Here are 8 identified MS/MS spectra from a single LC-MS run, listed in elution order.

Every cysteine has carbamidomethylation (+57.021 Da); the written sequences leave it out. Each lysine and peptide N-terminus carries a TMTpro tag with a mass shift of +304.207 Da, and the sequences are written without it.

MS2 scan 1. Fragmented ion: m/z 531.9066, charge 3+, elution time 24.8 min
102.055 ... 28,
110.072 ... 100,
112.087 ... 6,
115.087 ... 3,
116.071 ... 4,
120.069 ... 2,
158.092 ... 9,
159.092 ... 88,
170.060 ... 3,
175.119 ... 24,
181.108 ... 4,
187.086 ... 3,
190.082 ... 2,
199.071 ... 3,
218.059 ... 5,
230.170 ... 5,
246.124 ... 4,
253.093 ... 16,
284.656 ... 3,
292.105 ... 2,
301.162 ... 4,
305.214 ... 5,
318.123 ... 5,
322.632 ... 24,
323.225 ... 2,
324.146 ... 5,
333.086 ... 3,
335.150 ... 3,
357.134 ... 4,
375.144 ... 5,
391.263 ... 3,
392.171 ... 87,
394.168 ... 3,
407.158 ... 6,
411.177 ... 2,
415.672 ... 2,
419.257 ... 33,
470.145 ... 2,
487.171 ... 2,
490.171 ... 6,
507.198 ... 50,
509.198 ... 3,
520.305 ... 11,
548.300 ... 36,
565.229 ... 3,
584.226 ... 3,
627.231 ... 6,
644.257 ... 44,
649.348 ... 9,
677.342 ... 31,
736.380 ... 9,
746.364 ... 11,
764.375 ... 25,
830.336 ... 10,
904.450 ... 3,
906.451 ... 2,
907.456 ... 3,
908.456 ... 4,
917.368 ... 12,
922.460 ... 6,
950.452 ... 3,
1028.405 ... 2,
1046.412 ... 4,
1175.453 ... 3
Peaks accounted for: 175.119 y1 +R | 335.150 y2 +C | 392.171 y3 +G | 507.198 y4 +D | 644.257 y5 +H | 322.632 y5^2 | 830.336 y6 +W | 415.672 y6^2 | 917.368 y7 +S | 1046.412 y8 +E | 1175.453 y9 +E | 419.257 b1 +N | 548.300 b2 +E | 677.342 b3 +E | 764.375 b4 +S | 950.452 b5 +W | 158.092 y1-NH3 | 318.123 y2-NH3 | 375.144 y3-NH3 | 490.171 y4-NH3 | 627.231 y5-NH3 | 407.158 y6-NH3^2 | 1028.405 y8-H2O | 746.364 b4-H2O | 391.263 a1 | 520.305 a2 | 649.348 a3 | 736.380 a4 | 922.460 a5 | 218.059 int GC | 253.093 int HD | 324.146 int WH | 333.086 int DGC | 411.177 int SWH | 470.145 int HDGC | 102.055 imm(E) | 110.072 imm(H) | 112.087 imm(R-NH3) | 159.092 imm(W) | 305.214 whole tag
Match: NEESWHDGCR (secure, 99%)
Source protein: Cysteine-rich motor neuron 1 protein (CRIM1, Q9NZV1)

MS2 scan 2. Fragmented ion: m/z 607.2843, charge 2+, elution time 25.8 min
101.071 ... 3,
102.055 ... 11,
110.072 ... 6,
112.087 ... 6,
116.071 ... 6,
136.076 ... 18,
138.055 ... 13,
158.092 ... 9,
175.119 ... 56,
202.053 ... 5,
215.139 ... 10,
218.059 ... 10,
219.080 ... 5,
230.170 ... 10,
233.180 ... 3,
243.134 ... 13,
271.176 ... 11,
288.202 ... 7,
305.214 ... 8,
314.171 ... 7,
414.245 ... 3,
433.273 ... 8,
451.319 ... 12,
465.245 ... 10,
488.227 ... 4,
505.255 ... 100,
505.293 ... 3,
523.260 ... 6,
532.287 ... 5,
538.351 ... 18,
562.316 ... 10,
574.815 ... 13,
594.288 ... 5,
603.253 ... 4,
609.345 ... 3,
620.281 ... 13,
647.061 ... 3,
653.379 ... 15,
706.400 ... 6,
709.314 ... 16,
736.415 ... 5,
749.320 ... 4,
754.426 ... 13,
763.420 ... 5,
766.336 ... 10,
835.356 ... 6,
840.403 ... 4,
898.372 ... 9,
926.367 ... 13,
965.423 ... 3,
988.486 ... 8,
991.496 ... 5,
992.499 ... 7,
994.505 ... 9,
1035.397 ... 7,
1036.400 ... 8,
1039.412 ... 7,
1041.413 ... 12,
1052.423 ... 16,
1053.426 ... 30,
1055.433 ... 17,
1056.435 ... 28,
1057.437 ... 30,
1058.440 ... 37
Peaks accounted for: 175.119 y1 +R | 288.202 y2 +I | 505.255 y4 +GC | 620.281 y5 +D | 749.320 y6 +E | 465.245 b1 +C | 594.288 b2 +E | 709.314 b3 +D | 766.336 b4 +G | 926.367 b5 +C | 158.092 y1-NH3 | 271.176 y2-NH3 | 488.227 y4-NH3 | 603.253 y5-NH3 | 898.372 a5 | 102.055 imm(E) | 112.087 imm(R-NH3) | 305.214 whole tag
Match: CEDGCIR (secure, 99%)
Source protein: Glutaryl-CoA dehydrogenase, mitochondrial (GCDH, Q92947)

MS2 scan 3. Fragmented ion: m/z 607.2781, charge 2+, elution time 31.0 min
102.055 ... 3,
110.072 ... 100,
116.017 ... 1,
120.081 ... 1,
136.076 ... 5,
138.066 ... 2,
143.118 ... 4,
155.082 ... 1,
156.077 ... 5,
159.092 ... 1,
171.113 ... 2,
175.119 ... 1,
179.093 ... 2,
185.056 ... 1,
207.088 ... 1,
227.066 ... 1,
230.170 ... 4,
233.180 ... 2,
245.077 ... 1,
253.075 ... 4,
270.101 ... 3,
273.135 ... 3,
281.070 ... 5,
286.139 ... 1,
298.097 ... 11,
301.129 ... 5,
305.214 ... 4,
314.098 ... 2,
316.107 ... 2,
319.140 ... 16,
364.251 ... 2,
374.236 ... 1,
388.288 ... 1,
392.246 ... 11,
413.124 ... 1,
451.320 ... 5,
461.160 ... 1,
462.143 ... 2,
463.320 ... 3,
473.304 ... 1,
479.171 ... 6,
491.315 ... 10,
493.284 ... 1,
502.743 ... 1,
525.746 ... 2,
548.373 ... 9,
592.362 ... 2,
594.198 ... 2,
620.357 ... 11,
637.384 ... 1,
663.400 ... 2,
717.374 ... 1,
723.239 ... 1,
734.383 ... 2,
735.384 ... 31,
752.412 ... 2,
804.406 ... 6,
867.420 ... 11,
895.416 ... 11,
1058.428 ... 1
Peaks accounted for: 319.140 y2 +HY | 479.171 y3 +C | 594.198 y4 +D | 723.239 y5 +E | 392.246 b1 +S | 491.315 b2 +V | 620.357 b3 +E | 735.384 b4 +D | 895.416 b5 +C | 301.129 y2-H2O | 461.160 y3-H2O | 473.304 b2-H2O | 717.374 b4-H2O | 364.251 a1 | 463.320 a2 | 592.362 a3 | 867.420 a5 | 227.066 int ED-H2O | 245.077 int ED | 270.101 int CH-CO | 298.097 int CH | 413.124 int DCH | 102.055 imm(E) | 110.072 imm(H) | 136.076 imm(Y) | 305.214 whole tag
Match: SVEDCHY (secure, 98%)
Source protein: Trefoil factor 2 (TFF2, Q03403)

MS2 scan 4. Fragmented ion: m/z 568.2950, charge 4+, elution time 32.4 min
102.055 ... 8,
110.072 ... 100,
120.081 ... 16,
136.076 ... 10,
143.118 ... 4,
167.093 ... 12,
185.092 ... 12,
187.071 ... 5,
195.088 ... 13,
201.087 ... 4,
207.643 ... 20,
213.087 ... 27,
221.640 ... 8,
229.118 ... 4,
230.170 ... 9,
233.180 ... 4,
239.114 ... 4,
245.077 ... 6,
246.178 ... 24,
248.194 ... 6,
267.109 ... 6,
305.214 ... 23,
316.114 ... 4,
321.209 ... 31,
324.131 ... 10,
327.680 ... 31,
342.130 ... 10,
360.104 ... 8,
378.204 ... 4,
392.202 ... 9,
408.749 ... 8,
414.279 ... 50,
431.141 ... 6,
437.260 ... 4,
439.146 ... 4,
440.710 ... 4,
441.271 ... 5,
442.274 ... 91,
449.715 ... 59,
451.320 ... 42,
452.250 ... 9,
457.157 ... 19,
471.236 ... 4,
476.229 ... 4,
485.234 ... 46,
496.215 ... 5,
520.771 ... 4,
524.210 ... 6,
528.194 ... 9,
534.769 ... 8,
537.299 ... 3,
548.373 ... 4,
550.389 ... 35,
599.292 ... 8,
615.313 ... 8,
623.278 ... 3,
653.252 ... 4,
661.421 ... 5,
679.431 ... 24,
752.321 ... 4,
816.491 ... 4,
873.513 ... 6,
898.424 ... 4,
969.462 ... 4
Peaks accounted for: 451.320 y1 +K | 550.389 y2 +V | 679.431 y3 +E | 816.491 y4 +H | 408.749 y4^2 | 873.513 y5 +G | 437.260 y5^2 | 537.299 y7^2 +AE | 442.274 b1 +H | 221.640 b1^2 | 327.680 b3^2 +PD | 392.202 b4^2 +E | 898.424 b5 +D | 449.715 b5^2 | 969.462 b6 +A | 485.234 b6^2 | 534.769 b7^2 +V | 599.292 b8^2 +E | 661.421 y3-H2O | 440.710 b5-H2O^2 | 476.229 b6-H2O^2 | 414.279 a1 | 167.093 int GH-CO | 185.092 int PD-CO | 187.071 int DA | 195.088 int GH | 201.087 int EA | 213.087 int PD | 229.118 int VE | 239.114 int HE-CO | 245.077 int DE | 267.109 int HE | 316.114 int EDA | 324.131 int EGH | 342.130 int PDE | 360.104 int DED | 431.141 int DEDA | 457.157 int PDED | 528.194 int PDEDA | 102.055 imm(E) | 110.072 imm(H) | 305.214 whole tag
Match: HPDEDAVEAEGHEVK (secure, 99%)
Source protein: Serine/threonine-protein phosphatase 4 regulatory subunit 2 (PPP4R2, Q9NY27)

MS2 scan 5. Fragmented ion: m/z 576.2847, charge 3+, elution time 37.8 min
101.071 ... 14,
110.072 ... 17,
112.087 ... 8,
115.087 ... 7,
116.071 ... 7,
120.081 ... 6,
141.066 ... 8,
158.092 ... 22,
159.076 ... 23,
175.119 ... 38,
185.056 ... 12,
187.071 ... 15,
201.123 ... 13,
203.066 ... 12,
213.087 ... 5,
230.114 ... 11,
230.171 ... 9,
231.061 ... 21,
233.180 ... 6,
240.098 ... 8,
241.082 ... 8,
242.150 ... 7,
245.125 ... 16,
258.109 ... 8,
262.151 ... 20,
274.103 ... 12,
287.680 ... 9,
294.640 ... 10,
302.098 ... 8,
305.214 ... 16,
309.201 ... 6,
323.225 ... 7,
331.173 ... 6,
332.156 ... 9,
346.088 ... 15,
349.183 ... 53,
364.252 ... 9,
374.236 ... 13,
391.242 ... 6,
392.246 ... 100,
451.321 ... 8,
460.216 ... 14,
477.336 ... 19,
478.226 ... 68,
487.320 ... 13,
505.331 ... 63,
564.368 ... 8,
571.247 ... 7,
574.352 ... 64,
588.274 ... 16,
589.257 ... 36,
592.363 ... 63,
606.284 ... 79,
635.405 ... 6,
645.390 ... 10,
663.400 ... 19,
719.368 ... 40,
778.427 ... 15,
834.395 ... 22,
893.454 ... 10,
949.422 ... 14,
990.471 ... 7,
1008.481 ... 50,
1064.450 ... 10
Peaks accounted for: 175.119 y1 +R | 262.151 y2 +S | 349.183 y3 +S | 478.226 y4 +E | 606.284 y5 +Q | 719.368 y6 +L | 834.395 y7 +D | 949.422 y8 +D | 1064.450 y9 +D | 392.246 b1 +S | 505.331 b2 +I | 592.363 b3 +S | 663.400 b4 +A | 778.427 b5 +D | 893.454 b6 +D | 1008.481 b7 +D | 158.092 y1-NH3 | 245.125 y2-NH3 | 331.173 y3-H2O | 332.156 y3-NH3 | 460.216 y4-H2O | 588.274 y5-H2O | 589.257 y5-NH3 | 294.640 y5-H2O^2 | 487.320 b2-H2O | 574.352 b3-H2O | 645.390 b4-H2O | 990.471 b7-H2O | 364.252 a1 | 477.336 a2 | 564.368 a3 | 635.405 a4 | 141.066 int SA-H2O | 159.076 int SA | 187.071 int AD | 201.123 int IS | 203.066 int DD-CO | 230.114 int QE-CO | 231.061 int DD | 240.098 int QE-H2O | 242.150 int LQ | 258.109 int QE | 274.103 int SAD | 302.098 int ADD | 346.088 int DDD | 101.071 imm(Q) | 112.087 imm(R-NH3) | 305.214 whole tag
Match: SISADDDLQESSR (secure, 99%)
Source protein: Negative elongation factor E (NELFE, P18615)

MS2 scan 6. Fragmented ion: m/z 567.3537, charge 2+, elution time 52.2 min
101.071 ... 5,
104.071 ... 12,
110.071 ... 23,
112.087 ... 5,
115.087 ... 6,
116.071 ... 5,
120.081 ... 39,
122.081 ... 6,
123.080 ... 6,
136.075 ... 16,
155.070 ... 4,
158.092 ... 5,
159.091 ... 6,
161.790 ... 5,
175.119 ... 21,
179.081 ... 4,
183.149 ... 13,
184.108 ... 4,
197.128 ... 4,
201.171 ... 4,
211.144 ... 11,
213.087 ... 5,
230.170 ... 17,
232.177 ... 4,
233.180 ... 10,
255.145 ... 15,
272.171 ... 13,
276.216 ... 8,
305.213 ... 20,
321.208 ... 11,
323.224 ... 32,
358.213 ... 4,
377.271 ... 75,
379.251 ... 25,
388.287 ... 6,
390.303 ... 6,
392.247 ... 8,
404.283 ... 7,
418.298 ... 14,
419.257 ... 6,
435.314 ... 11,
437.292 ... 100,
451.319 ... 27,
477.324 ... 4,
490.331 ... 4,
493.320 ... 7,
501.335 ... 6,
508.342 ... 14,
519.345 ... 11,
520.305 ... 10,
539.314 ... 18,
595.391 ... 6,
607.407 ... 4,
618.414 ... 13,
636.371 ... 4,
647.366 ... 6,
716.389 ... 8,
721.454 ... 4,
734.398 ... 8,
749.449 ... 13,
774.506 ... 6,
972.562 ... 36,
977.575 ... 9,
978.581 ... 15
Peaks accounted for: 175.119 y1 +R | 272.171 y2 +P | 595.391 y5 +PII | 392.247 b1 +S | 539.314 b2 +F | 636.371 b3 +P | 749.449 b4 +I | 158.092 y1-NH3 | 255.145 y2-NH3 | 721.454 a4 | 112.087 imm(R-NH3) | 120.081 imm(F) | 305.213 whole tag
Match: SFPIIPR (secure, 98%)
Source protein: E3 ubiquitin-protein ligase E3D (UBE3D, Q7Z6J8)

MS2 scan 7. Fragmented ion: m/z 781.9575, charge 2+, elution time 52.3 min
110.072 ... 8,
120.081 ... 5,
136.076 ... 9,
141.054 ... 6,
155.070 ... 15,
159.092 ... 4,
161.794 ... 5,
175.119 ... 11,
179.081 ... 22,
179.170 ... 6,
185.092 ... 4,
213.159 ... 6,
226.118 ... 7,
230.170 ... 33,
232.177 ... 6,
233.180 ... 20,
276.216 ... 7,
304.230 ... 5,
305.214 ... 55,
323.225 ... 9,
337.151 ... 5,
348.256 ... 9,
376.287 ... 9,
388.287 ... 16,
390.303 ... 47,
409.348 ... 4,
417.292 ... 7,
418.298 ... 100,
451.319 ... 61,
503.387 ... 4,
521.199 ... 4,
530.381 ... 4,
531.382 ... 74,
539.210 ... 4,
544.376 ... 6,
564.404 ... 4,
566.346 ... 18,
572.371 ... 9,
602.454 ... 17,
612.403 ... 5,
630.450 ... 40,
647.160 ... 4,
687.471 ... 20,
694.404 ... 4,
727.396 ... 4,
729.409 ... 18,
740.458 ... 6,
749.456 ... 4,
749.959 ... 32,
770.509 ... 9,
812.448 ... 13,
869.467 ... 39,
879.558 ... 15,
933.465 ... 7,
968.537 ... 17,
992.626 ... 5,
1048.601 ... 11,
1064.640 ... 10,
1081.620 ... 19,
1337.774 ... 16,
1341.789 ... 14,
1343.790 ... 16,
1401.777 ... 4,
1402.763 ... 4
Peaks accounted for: 451.319 y1 +K | 566.346 y2 +D | 729.409 y3 +Y | 933.465 y5 +GM(+15.99) | 418.298 b1 +I | 531.382 b2 +L | 630.450 b3 +V | 687.471 b4 +G | 812.448 y4-CH4SO | 869.467 y5-CH4SO | 968.537 y6-CH4SO | 1081.620 y7-CH4SO | 770.509 b5-CH4SO | 1048.601 b7-CH4SO | 390.303 a1 | 503.387 a2 | 602.454 a3 | 749.959 prec-CH4SO^2 | 213.159 int LV | 136.076 imm(Y) | 305.214 whole tag
Match: ILVGM(+15.99)YDK (secure, 99%)
Source protein: Breast cancer anti-estrogen resistance protein 1 (BCAR1, P56945)

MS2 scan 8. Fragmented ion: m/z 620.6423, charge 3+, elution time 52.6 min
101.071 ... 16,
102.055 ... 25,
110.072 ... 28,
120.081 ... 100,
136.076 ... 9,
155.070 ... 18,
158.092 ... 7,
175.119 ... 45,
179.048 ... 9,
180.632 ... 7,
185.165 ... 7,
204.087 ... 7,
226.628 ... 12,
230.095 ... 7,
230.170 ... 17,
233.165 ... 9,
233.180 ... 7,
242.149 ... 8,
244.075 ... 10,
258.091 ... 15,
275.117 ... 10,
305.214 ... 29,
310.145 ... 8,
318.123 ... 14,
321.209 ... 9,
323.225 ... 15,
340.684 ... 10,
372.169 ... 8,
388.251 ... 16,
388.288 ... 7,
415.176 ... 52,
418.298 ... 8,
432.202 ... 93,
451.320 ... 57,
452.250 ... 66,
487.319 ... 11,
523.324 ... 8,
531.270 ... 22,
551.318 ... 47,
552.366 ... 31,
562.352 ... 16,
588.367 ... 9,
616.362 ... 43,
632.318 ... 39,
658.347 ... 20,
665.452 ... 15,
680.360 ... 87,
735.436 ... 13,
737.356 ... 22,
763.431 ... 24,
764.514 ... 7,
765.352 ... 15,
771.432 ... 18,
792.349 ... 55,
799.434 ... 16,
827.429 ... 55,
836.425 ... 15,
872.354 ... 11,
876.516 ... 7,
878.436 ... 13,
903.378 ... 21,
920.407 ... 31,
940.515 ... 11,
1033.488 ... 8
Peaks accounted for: 175.119 y1 +R | 432.202 y3 +PC | 531.270 y4 +V | 632.318 y5 +T | 792.349 y6 +C | 920.407 y7 +Q | 1033.488 y8 +L | 452.250 b1 +M(+15.99) | 551.318 b2 +V | 680.360 b3 +E | 827.429 b4 +F | 940.515 b5 +L | 158.092 y1-NH3 | 318.123 y2-NH3 | 415.176 y3-NH3 | 903.378 y7-NH3 | 487.319 b2-CH4SO | 616.362 b3-CH4SO | 763.431 b4-CH4SO | 876.516 b5-CH4SO | 523.324 a2 | 799.434 a4 | 230.095 int PC-CO | 242.149 int LQ | 258.091 int PC | 101.071 imm(Q) | 102.055 imm(E) | 120.081 imm(F) | 305.214 whole tag
Match: M(+15.99)VEFLQCTVPCR (secure, 99%)
Source protein: 60S ribosomal export protein NMD3 (NMD3, Q96D46)

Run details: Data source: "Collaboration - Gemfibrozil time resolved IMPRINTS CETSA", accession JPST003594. The origin of the sample is Homo sapiens. enzyme=trypsin. The spectra come from Q Exactive, and fragmentation was by HCD.